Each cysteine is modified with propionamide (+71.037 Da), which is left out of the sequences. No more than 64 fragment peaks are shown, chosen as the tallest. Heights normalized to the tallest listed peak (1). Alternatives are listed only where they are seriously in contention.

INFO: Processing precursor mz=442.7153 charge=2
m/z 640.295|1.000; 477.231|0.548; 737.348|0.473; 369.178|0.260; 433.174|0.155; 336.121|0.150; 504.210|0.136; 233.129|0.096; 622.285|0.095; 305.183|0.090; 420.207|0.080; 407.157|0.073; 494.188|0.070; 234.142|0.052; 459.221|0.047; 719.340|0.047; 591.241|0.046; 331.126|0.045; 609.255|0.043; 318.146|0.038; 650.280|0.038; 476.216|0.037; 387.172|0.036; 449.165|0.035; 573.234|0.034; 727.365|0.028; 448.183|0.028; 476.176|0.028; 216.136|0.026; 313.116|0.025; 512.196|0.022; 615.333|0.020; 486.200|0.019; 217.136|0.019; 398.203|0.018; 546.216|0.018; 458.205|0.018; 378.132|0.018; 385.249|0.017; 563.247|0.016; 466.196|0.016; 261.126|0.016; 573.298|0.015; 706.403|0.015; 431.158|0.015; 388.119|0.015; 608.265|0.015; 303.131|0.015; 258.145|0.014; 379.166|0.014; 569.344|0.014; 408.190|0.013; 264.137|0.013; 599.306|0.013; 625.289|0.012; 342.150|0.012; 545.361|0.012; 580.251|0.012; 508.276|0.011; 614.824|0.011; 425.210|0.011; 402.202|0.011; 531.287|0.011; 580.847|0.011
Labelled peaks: 234.142 y2+, 305.183 y3+, 420.207 y4+, 477.231 y5+, 640.295 y6+, 737.348 y7+, 369.178 y7++, 408.190 b3+, 580.251 b5+, 216.136 y2-H2O+, 402.202 y4-H2O+, 459.221 y5-H2O+, 622.285 y6-H2O+, 719.340 y7-H2O+, 217.136 a2+, 233.129 internal PY-CO, 261.126 internal PY, 318.146 internal PYG, 331.126 internal GDAS, 336.121 internal YGD, 407.157 internal YGDA, 433.174 internal PYGD, 504.210 internal PYGDA, 591.241 internal PYGDAS
Possible sequences:
#1 FPYGDASK: 99%
Modifications: none | Precursor mass error: +9.6 ppm | Measured neutral mass: 883.416 Da | Termini: one end was not made by the enzyme

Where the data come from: Sample: Homo sapiens. Recorded for this sample: material: cerebral cortex; clinical group: Alzheimer disease; extract: sarkosyl-insoluble fraction. Cleaved with trypsin. MS instrument: timsTOF Pro.